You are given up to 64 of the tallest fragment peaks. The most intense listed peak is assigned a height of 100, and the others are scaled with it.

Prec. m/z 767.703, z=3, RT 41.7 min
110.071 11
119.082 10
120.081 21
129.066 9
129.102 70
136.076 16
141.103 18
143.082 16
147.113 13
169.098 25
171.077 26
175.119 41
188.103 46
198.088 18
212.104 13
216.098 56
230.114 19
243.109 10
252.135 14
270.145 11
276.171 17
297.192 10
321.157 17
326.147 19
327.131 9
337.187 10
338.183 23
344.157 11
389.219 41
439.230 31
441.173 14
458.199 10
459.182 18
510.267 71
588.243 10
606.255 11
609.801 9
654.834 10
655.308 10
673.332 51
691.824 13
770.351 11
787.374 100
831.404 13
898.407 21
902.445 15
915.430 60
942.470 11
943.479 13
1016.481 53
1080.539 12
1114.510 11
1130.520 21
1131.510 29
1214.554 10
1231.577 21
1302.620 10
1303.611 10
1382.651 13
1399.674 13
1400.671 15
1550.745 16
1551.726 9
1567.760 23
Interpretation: NTQN(+0.98)FKPAPATNTQNYATYR
Chance of being right: 98%
Formula: C100H149N29O34 | Calculated mass: 2300.0822 Da | Cleavages seen: 18 of 19 | Source protein: Glutamate receptor 3 (GRIA3, P42263) | Taxon: Homo sapiens | Neutral mass: 2300.087 Da | Order not fixed by the main ion series: N1-T2
Peak labels: {"y1": 175.12, "y2": 338.18, "y3": 439.23, "y4": 510.27, "y5": 673.33, "y6": 787.37, "y7": 915.43, "y8": 1016.48, "y9": 1130.52, "y10": 1231.58, "y11": 1302.62, "y12": 1399.67, "y14": 1567.76, "b2": 216.10, "b3": 344.16, "b4": 459.18, "b5": 606.26, "b7": 831.40, "b8": 902.45, "y2-NH3": 321.16, "y6-NH3": 770.35, "y7-NH3": 898.41, "y10-NH3": 1214.55, "y12-NH3": 1382.65, "y12-NH3²⁺": 691.82, "y14-NH3": 1550.75, "b2-H2O": 198.09, "b3-H2O": 326.15, "b3-NH3": 327.13, "b4-H2O": 441.17, "b5-H2O": 588.24, "a2": 188.10, "PA-CO internal": 141.10, "PA internal": 169.10, "TQ-H2O internal": 212.10, "TQ internal": 230.11, "QN internal": 243.11, "PAT-H2O internal": 252.14, "PAT internal": 270.15, "FK internal": 276.17, "KPA internal": 297.19, "PAPA internal": 337.19, "NTQN internal": 458.20, "immonium F": 120.08, "immonium Y": 136.08, "y12 isotope": 1400.67}

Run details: Species: Homo sapiens. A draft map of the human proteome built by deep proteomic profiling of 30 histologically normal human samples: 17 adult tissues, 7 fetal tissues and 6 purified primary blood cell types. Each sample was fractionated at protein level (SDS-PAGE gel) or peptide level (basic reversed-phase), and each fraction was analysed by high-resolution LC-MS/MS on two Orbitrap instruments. Sample details: clinical group: histologically normal; time: adult; material: frontal cortex; extract: basic reversed-phase peptide fractionation; method: basic reversed-phase fractionation, LTQ Orbitrap Elite; fraction: 23. Peptides were generated by digestion with trypsin. Method used for fragmentation: HCD.